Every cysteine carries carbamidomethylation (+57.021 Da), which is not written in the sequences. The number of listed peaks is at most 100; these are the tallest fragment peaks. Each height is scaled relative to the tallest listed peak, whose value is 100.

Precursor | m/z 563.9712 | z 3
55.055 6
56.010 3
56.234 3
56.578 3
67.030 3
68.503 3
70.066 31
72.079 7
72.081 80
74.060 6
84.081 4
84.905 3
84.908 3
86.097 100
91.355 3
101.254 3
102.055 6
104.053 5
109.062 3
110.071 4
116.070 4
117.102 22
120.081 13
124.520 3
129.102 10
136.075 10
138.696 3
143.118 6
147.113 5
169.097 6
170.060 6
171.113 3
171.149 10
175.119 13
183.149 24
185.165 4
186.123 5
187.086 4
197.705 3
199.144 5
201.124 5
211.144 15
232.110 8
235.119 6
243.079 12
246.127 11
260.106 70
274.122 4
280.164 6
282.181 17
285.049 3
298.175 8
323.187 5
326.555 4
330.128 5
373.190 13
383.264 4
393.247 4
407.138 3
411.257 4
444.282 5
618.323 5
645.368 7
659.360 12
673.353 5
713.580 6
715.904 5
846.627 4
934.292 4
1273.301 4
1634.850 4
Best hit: VCLPISIFDNKLDR (good)
Error: -0.1 ppm
Explained intensity: 63%
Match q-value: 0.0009
Source protein: Phosphotransferase (CNAG_03769, J9VNK3)
Protein positions: 268-281
Species: Cryptococcus neoformans
Matched peaks: 70.066 = immonium P, 72.081 = immonium V, 84.081 = immonium K-NH3, 86.097 = immonium L/I, 120.081 = immonium F, 175.119 = y1, 183.149 = internal LP-CO, 201.124 = internal IS, 211.144 = internal LP, 232.110 = a2, 246.127 = internal CL-CO, 260.106 = b2, 274.122 = internal CL, 280.164 = internal PIS-H2O, 298.175 = internal PIS, 323.187 = y5^2, 373.190 = b3, 411.257 = internal LPIS, 645.368 = y5, 659.360 = y11^2, 673.353 = internal PISIFD, 715.904 = y12^2

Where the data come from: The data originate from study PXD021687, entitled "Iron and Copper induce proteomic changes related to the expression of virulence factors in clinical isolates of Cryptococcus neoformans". The sample material stems from Cryptococcus neoformans VNI. Sample conditions: strain: clinical isolate 2807 (VNI); material: cytoplasmic protein extract of yeast cells; medium: minimal medium. The protein sample was treated with trypsin for digestion. Analysis was carried out on Q Exactive HF.